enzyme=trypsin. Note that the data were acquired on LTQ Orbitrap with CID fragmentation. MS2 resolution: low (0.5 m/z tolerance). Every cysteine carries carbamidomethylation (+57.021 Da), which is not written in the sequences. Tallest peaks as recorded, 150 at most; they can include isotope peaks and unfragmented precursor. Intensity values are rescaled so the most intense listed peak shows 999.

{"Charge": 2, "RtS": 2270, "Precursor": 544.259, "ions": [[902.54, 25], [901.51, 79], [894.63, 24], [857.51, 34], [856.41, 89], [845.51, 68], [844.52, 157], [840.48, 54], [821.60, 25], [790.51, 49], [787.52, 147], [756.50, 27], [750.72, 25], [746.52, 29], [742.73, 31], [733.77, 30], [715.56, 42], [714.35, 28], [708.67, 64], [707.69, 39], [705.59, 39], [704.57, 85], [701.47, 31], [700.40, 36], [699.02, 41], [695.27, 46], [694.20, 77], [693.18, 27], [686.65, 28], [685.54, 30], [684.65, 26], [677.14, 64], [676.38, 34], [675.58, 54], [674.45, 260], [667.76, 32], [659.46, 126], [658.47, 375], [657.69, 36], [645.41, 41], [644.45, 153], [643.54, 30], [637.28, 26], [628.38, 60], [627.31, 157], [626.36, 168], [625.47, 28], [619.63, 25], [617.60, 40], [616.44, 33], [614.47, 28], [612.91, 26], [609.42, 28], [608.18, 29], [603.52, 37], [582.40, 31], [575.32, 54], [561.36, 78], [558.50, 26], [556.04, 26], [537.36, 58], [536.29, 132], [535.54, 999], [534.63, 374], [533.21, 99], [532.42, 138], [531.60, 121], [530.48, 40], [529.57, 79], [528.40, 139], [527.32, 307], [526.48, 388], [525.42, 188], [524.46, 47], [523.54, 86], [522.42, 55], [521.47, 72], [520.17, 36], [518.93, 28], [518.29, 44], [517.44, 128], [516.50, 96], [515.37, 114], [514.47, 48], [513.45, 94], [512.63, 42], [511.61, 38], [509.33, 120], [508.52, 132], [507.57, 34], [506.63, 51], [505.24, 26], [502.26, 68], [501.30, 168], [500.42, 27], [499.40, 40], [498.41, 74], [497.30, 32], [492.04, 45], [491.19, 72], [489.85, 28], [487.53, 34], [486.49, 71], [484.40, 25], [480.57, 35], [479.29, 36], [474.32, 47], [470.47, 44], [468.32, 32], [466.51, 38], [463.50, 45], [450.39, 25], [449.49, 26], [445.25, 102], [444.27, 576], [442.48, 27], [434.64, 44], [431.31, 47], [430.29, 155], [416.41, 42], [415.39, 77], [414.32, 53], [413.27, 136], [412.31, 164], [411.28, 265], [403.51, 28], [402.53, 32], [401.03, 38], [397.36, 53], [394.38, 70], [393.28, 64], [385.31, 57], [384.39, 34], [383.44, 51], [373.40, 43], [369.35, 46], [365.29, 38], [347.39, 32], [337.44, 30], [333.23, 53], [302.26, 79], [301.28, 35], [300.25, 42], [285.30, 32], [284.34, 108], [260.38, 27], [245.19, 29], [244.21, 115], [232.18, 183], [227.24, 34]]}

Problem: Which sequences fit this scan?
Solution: WGGELTPDGR [good, 95%]

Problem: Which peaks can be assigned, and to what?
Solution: y(2) 232.18, y(4) 444.27, y(6) 658.47, y(7) 787.52, y(8) 844.52, y(9) 901.51, b(2) 244.21, b(4) 430.29, b(6) 644.45, b(8) 856.41, b(5)-H2O 525.42, b(6)-H2O 626.36, a(5) 515.37, parent-H2O²⁺ 535.54, b(4) 13C 431.31, y(4) 13C 445.25, b(6) 13C 645.41, y(6) 13C 659.46, y(8) 13C 845.51, b(8) 13C 857.51, y(9) 13C 902.54

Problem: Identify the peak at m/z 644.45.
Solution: The peak at m/z 644.45 belongs to b(6), i.e. the first 6 residues (WGGELT), charge 1+.

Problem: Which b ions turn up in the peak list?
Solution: b2, b4, b6 and b8.

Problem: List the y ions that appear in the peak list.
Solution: y2, y4, y6, y7, y8 and y9.